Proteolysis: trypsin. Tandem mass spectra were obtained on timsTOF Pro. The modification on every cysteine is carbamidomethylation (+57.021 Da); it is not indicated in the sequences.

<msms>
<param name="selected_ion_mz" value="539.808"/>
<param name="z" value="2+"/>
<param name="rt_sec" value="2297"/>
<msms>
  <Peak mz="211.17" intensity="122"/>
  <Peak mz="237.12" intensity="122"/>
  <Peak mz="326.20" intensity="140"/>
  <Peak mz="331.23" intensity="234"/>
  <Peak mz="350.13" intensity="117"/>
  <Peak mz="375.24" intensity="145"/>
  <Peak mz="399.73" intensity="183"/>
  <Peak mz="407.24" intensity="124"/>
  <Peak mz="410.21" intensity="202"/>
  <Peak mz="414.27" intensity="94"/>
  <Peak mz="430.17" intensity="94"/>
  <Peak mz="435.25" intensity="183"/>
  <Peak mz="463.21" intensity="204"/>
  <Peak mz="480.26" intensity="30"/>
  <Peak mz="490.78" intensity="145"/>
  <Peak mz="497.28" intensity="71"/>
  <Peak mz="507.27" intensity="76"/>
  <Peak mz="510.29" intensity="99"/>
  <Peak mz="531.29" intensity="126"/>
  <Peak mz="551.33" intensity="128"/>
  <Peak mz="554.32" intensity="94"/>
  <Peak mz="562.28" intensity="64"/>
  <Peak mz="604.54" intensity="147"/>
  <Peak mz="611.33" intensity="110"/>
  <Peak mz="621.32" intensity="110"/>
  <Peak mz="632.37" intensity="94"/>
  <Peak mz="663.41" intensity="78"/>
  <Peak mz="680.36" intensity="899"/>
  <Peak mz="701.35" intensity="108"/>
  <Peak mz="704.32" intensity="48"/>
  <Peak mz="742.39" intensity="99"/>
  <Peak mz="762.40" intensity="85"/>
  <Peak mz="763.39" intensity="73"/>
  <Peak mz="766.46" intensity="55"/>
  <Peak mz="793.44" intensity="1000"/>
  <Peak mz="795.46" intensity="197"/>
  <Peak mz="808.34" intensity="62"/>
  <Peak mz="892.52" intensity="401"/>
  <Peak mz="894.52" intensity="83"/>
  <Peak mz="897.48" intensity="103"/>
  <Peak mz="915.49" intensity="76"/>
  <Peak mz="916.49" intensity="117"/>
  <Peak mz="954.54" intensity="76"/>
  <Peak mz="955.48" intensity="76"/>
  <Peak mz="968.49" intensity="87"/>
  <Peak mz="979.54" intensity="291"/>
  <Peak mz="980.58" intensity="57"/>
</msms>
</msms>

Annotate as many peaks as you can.
793.44 (y7); 680.36 (y6); 892.52 (y8); 979.54 (y9); 331.23 (y3); 350.13 (internal-ADY)

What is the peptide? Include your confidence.
1) VSVLADYLAK (confidence 98%)